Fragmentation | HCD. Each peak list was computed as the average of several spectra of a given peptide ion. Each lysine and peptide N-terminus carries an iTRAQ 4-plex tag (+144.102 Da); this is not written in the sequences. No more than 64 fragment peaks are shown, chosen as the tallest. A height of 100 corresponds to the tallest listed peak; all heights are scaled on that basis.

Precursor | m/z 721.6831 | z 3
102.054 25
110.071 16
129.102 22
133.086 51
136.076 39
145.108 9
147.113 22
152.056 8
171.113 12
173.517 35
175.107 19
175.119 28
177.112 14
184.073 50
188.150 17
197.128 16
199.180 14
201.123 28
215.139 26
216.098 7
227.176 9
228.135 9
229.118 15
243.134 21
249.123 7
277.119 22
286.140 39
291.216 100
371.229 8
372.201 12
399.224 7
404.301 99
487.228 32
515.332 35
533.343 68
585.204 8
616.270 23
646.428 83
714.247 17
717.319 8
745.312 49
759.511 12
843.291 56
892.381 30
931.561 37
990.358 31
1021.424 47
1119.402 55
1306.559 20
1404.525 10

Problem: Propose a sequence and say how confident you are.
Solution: TGS[+79.9663]DEEFEIGDILEIK
Conf.: highly likely, 85%
Other contenders: T[+79.9663]GSDEEFEIGDILEIK - less likely, 15%

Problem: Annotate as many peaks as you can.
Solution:
291.216	y1 +K
404.301	y2 +I
533.343	y3 +E
646.428	y4 +L
759.511	y5 +I
931.561	y7 +GD
585.204	b4
714.247	b5 +E
843.291	b6 +E
990.358	b7 +F
1119.402	b8 +E
1404.525	b11 +IGD
515.332	y3-H2O
372.201	b3-H3PO4
487.228	b4-H3PO4
616.270	b5-H3PO4
745.312	b6-H3PO4
892.381	b7-H3PO4
1021.424	b8-H3PO4
1306.559	b11-H3PO4
171.113	int IG
199.180	int IL-CO
201.123	int DI-CO
215.139	int EI-CO
227.176	int IL
229.118	int DI
243.134	int EI
249.123	int EF-CO
277.119	int EF
286.140	int IGD
399.224	int IGDI
102.054	E immonium
145.108	cleaved tag

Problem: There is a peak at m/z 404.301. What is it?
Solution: Ion y2 is the peak at m/z 404.301: the last 2 residues (IK), charge 1+.

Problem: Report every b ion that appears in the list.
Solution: b4, b5, b6, b7, b8 and b11.

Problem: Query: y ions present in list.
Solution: y1, y2, y3, y4, y5 and y7.